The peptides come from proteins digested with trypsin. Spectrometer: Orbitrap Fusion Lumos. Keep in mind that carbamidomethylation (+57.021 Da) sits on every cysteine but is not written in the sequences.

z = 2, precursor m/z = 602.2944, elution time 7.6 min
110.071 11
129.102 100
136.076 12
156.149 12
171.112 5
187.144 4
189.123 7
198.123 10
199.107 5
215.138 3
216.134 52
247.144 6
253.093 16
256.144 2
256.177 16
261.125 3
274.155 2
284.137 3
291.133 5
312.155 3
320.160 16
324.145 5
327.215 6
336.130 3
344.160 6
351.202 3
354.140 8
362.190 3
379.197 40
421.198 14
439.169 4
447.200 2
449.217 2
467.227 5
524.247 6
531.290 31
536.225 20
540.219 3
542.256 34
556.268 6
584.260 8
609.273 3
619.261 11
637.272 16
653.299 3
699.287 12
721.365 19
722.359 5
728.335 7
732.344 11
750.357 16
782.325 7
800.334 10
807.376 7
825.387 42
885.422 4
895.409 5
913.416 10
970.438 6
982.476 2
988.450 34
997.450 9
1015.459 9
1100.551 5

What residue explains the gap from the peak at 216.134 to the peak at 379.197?
Peak-to-peak difference 163.063; matches tyrosine (Y), residue mass 163.063.

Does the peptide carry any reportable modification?
No, there is none to report.

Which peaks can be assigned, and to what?
m/z 189.123: y2 +LG
m/z 542.256: y5 +HDT
m/z 728.335: y6 +W
m/z 825.387: y7 +P
m/z 988.450: y8 +Y
m/z 216.134: b2 +SK
m/z 379.197: b3 +Y
m/z 1015.459: b8
m/z 171.112: y2-H2O
m/z 524.247: y5-H2O
m/z 807.376: y7-H2O
m/z 970.438: y8-H2O
m/z 198.123: b2-H2O
m/z 199.107: b2-NH3
m/z 997.450: b8-H2O
m/z 556.268: b9-NH3++
m/z 351.202: a3
m/z 336.130: internal-HDT-H2O
m/z 354.140: internal-HDT
m/z 421.198: internal-PWH
m/z 439.169: internal-WHD
m/z 447.200: internal-YPW
m/z 467.227: internal-HDTL
m/z 536.225: internal-PWHD
m/z 540.219: internal-WHDT
m/z 584.260: internal-YPWH
m/z 637.272: internal-PWHDT
m/z 750.357: internal-PWHDTL
m/z 110.071: Imm-H
m/z 136.076: Imm-Y

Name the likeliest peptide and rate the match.
* SKYPWHDTLG (99%)

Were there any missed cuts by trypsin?
The count is 1, after K2.